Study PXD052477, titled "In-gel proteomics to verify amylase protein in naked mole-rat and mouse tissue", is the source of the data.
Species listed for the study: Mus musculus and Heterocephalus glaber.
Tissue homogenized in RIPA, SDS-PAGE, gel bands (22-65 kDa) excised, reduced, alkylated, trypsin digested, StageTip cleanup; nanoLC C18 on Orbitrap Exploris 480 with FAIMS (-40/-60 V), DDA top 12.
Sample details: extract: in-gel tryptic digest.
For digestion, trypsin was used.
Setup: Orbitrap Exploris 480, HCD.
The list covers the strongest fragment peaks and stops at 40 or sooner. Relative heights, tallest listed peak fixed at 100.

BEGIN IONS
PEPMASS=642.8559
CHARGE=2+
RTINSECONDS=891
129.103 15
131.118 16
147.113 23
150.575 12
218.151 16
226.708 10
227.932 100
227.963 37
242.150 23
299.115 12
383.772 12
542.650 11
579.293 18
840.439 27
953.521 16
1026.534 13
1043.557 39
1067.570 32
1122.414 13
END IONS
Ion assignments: 147.113 is y(1)+ +K; 218.151 is y(2)+ +A; 1043.557 is y(9)+; 242.150 is b(2)+ +LQ; 840.439 is b(7)+; 953.521 is b(8)+ +L; 1067.570 is b(9)+ +N; 129.103 is y(1)-H2O+; 1026.534 is y(9)-NH3+
Peptide: LQAQRNELNAK
Reliability: 99%
Mods: none
Elemental formula: C53H93N19O18
Explained intensity: 46%
Backbone bonds with an ion: 5 of 10
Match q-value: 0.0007
Measured neutral mass: 1283.697 Da
Stretches of unproven order: L1-Q2, A3-E7